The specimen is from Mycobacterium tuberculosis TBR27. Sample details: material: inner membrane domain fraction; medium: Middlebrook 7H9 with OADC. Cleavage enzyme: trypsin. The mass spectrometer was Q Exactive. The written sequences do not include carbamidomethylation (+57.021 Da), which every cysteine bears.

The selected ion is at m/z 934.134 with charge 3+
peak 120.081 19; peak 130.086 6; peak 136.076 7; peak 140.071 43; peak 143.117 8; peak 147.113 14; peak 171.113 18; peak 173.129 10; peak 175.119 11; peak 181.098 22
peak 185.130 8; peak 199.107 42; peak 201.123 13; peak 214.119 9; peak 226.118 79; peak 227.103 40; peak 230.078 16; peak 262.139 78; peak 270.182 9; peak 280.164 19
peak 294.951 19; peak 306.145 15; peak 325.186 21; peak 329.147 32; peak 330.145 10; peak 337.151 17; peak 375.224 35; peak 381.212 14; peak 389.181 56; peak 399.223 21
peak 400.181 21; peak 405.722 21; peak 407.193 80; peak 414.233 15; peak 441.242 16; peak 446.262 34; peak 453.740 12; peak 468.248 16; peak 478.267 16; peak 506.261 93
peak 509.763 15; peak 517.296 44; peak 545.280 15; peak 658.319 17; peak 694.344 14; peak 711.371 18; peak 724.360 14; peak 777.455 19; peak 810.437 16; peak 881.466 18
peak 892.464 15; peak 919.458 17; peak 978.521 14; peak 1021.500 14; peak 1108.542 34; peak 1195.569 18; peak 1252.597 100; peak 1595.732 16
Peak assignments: 147.113 y1; 262.139 y2; 375.224 y3; 446.262 y4; 517.296 y5; 777.455 y7; 892.464 y8; 1021.500 y9; 1108.542 y10; 1195.569 y11; 1252.597 y12; 140.071 b1; 227.103 b2; 130.086 y1-NH3; 306.145 b3-H2O; 407.193 b4-H2O; 506.261 b5-H2O; 694.344 b7-H2O; 919.458 b9-H2O; 199.107 a2; 143.117 int(VA-CO); 171.113 int(VA); 173.129 int(TV-CO); 185.130 int(LA); 201.123 int(TV); 214.119 int(VN); 226.118 int(PQ); 230.078 int(ND); 270.182 int(VAV); 325.186 int(PQV); 329.147 int(VND); 399.223 int(PTVT); 400.181 int(AVND); 120.081 immonium F; 330.145 int(VND) isotope
Proposed peptide: [+42.0106]-PSPTVTSPQVAVNDIGSSEDFLAAIDK, very strong
Chemical formula: C122H194N30O45
Matched intensity: 72%
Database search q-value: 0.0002
Protein's organism: Mycobacterium tuberculosis
Measured neutral mass: 2799.380 Da